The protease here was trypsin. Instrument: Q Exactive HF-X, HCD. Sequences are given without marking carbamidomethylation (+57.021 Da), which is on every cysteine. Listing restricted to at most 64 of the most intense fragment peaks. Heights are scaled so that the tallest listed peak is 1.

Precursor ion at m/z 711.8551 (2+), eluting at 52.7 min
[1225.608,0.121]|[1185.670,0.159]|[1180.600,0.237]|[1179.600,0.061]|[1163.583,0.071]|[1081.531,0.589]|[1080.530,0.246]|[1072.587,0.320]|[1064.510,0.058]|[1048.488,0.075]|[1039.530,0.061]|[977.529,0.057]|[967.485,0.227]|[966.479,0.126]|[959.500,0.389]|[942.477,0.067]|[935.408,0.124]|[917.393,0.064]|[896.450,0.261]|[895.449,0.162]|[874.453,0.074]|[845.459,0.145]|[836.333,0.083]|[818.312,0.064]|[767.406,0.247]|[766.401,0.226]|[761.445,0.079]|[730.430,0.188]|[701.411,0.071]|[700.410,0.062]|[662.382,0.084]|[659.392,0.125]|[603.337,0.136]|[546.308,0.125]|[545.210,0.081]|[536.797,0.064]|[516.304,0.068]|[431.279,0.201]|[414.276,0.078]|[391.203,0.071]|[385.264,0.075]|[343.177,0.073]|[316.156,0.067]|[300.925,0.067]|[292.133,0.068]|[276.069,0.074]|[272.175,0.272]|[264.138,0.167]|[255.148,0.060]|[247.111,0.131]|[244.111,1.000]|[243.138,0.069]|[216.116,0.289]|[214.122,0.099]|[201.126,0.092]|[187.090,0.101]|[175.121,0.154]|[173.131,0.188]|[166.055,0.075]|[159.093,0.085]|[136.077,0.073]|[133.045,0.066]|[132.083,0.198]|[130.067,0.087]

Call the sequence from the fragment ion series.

The precursor sits at m/z 711.8551 with charge 2+, so the neutral mass is 1421.696 Da.

y series, C-terminal end first, starting from the mass of water plus a proton (19.018):
y1 175.121: +156.103 = R
y2 272.175: +97.054 = P
y3 385.264: +113.089 = L/I
y4 516.304: +131.040 = M
y5 603.337: +87.033 = S
y6 766.401: +163.064 = Y
y7 895.449: +129.048 = E
y8 966.479: +71.030 = A
y9 1080.530: +114.051 = N
y10 1179.600: +99.070 = V
Delta (MH+ - last y): 243.10 = a gap that fits D + K, or D + Q, or E + N, or G + W (order open)

Take a proton (1.007) as the start and read the b series from the N-terminus:
b2 244.111: +243.104 = a gap that fits D + K, or D + Q, or E + N, or G + W (order open)
b3 343.177: +99.066 = V

That gives <243.104>VNAEYSMLPR; these steps do not settle the rest. Each L may be isoleucine.

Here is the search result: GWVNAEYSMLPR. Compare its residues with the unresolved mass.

243.104 = GW (calculated 243.101)
Whole peptide: calculated 1421.676 Da, measured 1421.696.

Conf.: near certain
Peak labels: [(136.077, "immonium Y"), (159.093, "immonium W"), (175.121, "y1"), (216.116, "a2"), (244.111, "b2"), (255.148, "y2-NH3"), (272.175, "y2"), (343.177, "b3"), (385.264, "y3"), (516.304, "y4"), (603.337, "y5"), (766.401, "y6"), (895.449, "y7"), (966.479, "y8"), (1080.530, "y9"), (1179.600, "y10")]